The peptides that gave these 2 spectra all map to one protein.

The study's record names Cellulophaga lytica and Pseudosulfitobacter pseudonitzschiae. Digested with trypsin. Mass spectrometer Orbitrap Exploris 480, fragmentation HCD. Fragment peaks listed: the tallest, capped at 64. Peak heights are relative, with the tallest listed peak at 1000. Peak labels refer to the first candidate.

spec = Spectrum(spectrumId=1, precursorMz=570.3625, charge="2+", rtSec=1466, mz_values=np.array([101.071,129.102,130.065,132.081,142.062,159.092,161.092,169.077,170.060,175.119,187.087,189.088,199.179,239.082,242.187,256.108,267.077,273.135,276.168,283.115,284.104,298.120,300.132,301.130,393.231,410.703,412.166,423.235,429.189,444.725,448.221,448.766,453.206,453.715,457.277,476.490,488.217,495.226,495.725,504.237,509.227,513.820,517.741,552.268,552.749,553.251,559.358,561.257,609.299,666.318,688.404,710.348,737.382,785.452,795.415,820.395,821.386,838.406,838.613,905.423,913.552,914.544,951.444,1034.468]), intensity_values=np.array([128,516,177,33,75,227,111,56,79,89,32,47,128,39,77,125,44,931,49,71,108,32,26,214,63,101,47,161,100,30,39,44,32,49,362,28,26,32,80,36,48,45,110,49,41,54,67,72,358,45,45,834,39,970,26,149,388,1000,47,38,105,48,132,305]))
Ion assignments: 175.119 y1; 199.179 a2; 276.168 y2; 393.231 y7++; 448.766 y8-NH3++; 457.277 y8++; 513.820 y9++; 559.358 y5; 688.404 y6; 785.452 y7; 913.552 y8
Putative peptide: ILKPEGLLTR - confident

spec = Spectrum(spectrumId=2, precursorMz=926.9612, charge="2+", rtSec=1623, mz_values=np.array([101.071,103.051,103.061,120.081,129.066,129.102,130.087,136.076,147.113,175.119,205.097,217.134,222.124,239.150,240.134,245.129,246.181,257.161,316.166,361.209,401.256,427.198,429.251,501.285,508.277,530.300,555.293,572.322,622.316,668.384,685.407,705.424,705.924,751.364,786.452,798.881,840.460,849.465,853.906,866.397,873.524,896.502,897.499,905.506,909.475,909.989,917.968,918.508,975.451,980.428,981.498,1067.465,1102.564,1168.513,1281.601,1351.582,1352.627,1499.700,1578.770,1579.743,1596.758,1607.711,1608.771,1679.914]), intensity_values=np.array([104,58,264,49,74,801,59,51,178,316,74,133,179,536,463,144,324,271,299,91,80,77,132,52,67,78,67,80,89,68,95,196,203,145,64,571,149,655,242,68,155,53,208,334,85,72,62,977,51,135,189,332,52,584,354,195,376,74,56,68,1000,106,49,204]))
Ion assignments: 101.071 Q immonium; 120.081 F immonium; 129.102 y1-H2O; 130.087 y1-NH3; 147.113 y1; 217.134 internal PF-CO; 239.150 b2-H2O; 240.134 b2-NH3; 245.129 internal PF; 246.181 y2; 257.161 b2; 316.166 internal PFA; 361.209 y3; 429.251 internal PFAL; 501.285 b4; 508.277 y4; 530.300 internal PFALT; 555.293 b5-NH3; 572.322 b5; 622.316 y5; 668.384 b6-NH3; 685.407 b6; 751.364 y6; 786.452 b7; 798.881 y14++; 853.906 b15++; 866.397 y7; 980.428 y8; 1067.465 y9; 1102.564 b10; 1168.513 y10; 1281.601 y11; 1352.627 y12; 1499.700 y13; 1579.743 y14-NH3; 1596.758 y14
Putative peptide: KQPFALTSNDENFDVK - confident

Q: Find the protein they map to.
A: Small ribosomal subunit protein uS9 (rpsI, F0RC29, Cellulophaga lytica).

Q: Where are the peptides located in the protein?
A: KQPFALTSNDENFDVK (47-62), ILKPEGLLTR (95-104).

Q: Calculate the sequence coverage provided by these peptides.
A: Coverage = 26/128 residues = 20%.